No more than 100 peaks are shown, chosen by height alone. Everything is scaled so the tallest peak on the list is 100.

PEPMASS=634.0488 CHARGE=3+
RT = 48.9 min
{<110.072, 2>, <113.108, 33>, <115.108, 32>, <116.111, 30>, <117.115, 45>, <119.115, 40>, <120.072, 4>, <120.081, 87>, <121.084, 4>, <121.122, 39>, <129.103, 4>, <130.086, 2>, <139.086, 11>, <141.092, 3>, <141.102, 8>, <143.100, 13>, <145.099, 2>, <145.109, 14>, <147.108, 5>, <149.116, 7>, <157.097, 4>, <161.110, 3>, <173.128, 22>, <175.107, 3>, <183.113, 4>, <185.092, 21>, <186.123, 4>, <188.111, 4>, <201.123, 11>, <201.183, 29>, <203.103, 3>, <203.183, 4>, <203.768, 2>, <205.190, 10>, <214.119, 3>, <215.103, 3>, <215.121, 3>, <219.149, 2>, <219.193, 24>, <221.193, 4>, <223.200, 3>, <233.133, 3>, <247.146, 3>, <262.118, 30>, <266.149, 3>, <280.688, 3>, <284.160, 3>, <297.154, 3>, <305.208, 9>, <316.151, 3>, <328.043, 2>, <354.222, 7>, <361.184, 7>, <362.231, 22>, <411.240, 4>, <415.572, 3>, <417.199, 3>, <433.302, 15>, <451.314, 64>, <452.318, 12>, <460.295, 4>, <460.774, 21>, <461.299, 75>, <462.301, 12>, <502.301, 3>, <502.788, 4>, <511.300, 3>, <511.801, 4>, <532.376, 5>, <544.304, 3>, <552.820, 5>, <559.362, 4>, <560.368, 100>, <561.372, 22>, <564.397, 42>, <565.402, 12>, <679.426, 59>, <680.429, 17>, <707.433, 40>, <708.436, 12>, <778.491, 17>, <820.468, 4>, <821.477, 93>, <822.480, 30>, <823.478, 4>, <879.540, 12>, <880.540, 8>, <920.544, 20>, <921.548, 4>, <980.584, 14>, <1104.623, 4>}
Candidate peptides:
- (itraq8)-GVVFNVTTVDLK(itraq8) [firm]
Monoisotopic mass: 1899.1291 Da
Mass error: -2.4 ppm
Share of listed intensity explained: 75%
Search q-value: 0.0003
Neutral mass: 1899.125 Da
Order taken from the database: none
Explained peaks: 113.108 -> reporter, 115.108 -> reporter, 116.111 -> reporter, 117.115 -> reporter, 119.115 -> reporter, 121.122 -> reporter, 173.128 -> int VT-CO, 175.107 -> int TT-CO, 183.113 -> int VT-H2O, 185.092 -> int TT-H2O, 186.123 -> int NV-CO, 201.123 -> int VT, 203.103 -> int TT, 214.119 -> int NV, 215.103 -> int VD, 262.118 -> int FN, 305.208 -> intact tag, 361.184 -> int VFN, 362.231 -> b1+, 433.302 -> a2+, 451.314 -> y1+, 452.318 -> y1+ isotope, 461.299 -> b2+, 462.301 -> b2+ isotope, 532.376 -> a3+, 560.368 -> b3+, 561.372 -> b3+ isotope, 564.397 -> y2+, 565.402 -> y2+ isotope, 679.426 -> y3+, 680.429 -> y3+ isotope, 707.433 -> b4+, 708.436 -> b4+ isotope, 778.491 -> y4+, 821.477 -> b5+, 822.480 -> b5+ isotope, 823.478 -> b5+ 2nd isotope, 879.540 -> y5+, 880.540 -> y5+ isotope, 920.544 -> b6+, 921.548 -> b6+ isotope, 980.584 -> y6+, 1104.623 -> b8-H2O+

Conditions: The protein sample was treated with trypsin for digestion. Mass spectrometer used: Q Exactive.